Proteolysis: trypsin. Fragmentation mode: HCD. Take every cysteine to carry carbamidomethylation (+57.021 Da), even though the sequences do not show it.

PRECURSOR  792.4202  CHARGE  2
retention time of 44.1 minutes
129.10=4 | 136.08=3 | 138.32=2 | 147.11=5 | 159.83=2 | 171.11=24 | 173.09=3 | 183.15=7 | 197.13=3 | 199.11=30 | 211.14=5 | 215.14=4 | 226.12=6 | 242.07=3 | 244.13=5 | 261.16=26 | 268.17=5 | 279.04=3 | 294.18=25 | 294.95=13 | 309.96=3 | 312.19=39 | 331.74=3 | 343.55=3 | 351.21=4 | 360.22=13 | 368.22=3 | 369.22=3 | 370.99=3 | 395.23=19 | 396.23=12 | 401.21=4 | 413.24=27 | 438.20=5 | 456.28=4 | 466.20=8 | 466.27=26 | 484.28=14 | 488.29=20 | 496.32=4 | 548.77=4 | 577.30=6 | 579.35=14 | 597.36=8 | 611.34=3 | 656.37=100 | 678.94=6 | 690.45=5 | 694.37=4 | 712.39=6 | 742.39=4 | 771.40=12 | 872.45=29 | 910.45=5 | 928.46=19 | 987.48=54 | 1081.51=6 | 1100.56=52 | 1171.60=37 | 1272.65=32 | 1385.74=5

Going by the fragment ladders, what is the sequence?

The neutral mass is 1582.826 Da for the 2+ precursor at m/z 792.4202.

Here is the y series, read from the C-terminus and starting from water plus a proton (19.018):
y1 147.11: +128.09 = K
y2 261.16: +114.05 = N
y3 360.22: +99.06 = V
y 488.29: +128.07 = possibly Q, or A + G
y 656.37: +168.08 = possibly A + P
y 771.40: +115.03 = D
y 872.45: +101.05 = T
y 987.48: +115.03 = tentatively D
y 1100.56: +113.08 = L/I
y 1171.60: +71.04 = A
y 1272.65: +101.05 = T
y 1385.74: +113.09 = L/I
From: last y ion; to: whole peptide (MH+); difference: 198.09 = possibly P + T

b series | from N-terminus | start H+ (1.007):
b2 199.11: +198.10 = possibly P + T
b3 312.19: +113.08 = L/I
b4 413.24: +101.05 = T
b5 484.28: +71.04 = A
b6 597.36: +113.08 = L/I
b7 712.39: +115.03 = tentatively D
b9 928.46: +216.07 = possibly D + T, or E + S

Combined: [198.10]LTAL[115.03]TD[168.08][128.07]VNK. These steps give only the mass of each gap. L stands for leucine or isoleucine, which have the same mass.

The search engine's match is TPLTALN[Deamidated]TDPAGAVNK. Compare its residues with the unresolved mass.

TP accounts for the 198.10 gap (calc. 198.100).
N[Deamidated] accounts for the 115.03 gap (calc. 115.027).
PA accounts for the 168.08 gap (calc. 168.090).
GA accounts for the 128.07 gap (calc. 128.059).
Whole peptide: calculated 1582.820 Da, measured 1582.826.

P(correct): 99%
Matched peaks:
147.11 → y1
261.16 → y2
360.22 → y3
488.29 → y5
656.37 → y7
771.40 → y8
872.45 → y9
987.48 → y10
1100.56 → y11
1171.60 → y12
1272.65 → y13
1385.74 → y14
199.11 → b2
312.19 → b3
413.24 → b4
484.28 → b5
597.36 → b6
712.39 → b7
928.46 → b9
129.10 → y1-H2O
244.13 → y2-NH3
577.30 → y12-H2O^2+
294.18 → b3-H2O
395.23 → b4-H2O
466.27 → b5-H2O
579.35 → b6-H2O
910.45 → b9-H2O
171.11 → a2
456.28 → a5
173.09 → int TA
183.15 → int PL-CO
197.13 → int LT-H2O
211.14 → int PL
215.14 → int LT
226.12 → int PAG
396.23 → int PAGAV
401.21 → int TALN[Deamidated]
496.32 → int PLTAL
611.34 → int PLTALN[Deamidated]